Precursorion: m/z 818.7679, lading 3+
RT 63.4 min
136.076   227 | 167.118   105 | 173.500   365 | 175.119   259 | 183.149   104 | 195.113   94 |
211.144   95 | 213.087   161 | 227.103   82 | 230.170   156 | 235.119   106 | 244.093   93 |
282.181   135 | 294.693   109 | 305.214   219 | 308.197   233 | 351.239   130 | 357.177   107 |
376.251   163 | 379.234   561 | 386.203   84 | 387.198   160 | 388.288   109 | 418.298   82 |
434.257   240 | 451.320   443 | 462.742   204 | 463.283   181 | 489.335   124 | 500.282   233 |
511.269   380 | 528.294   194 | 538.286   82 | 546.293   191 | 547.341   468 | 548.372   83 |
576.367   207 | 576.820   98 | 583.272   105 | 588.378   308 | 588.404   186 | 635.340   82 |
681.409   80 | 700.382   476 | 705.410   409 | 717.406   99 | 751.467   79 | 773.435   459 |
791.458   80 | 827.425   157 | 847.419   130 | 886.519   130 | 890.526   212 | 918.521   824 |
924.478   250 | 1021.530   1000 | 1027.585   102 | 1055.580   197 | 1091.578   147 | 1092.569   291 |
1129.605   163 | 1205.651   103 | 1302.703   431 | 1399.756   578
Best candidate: [TMTpro]-ELPELQDYAPDYQHK[TMTpro]
Chance of being right: 99%
Other contenders: none found
Mods: a TMTpro tag on the N-terminus and a TMTpro tag on K15 | Elemental formula: C99[13C]14H170N22[15N]4O34 | Mass error: +3.9 ppm | Intensity explained: 23% | From protein: Reticulon-4 receptor-like 1 (Rtn4rl1, Q80WD0) | Precursor neutral mass: 2453.282 Da | Order not fixed by the main ion series: P3-E4, Q6-D7, Y8-A9, P10-Q13
Identified fragments: 136.076: immonium Y; 294.693: y2^2; 305.214: intact tag; 357.177: int. LQD; 434.257: b1; 451.320: y1; 546.293: y6^2; 547.341: b2; 583.272: int. PELQD; 588.378: y2; 773.435: b4; 886.519: b5; 1091.578: y6; 1129.605: b7
Further peaks fit a co-eluting peptide: [TMTpro]-ASLENVHPPIAPPPTEIPDR [z=3] - 175.119: y1; 387.198: y3; 463.283: b2; 500.282: y4; 576.367: b3; 705.410: b4; 827.425: y7; 918.521: b6; 924.478: y8; 1021.530: y9; 1055.580: b7; 1092.569: y10; 1205.651: y11; 1302.703: y12; 1399.756: y13

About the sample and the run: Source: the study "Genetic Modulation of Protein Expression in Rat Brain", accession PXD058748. Species sampled: Rattus norvegicus. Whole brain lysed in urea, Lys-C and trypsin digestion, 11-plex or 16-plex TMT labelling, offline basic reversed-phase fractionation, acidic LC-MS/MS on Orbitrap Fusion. Conditions of this sample: material: whole brain. The proteins were cleaved with trypsin. Measured on Orbitrap Fusion (HCD).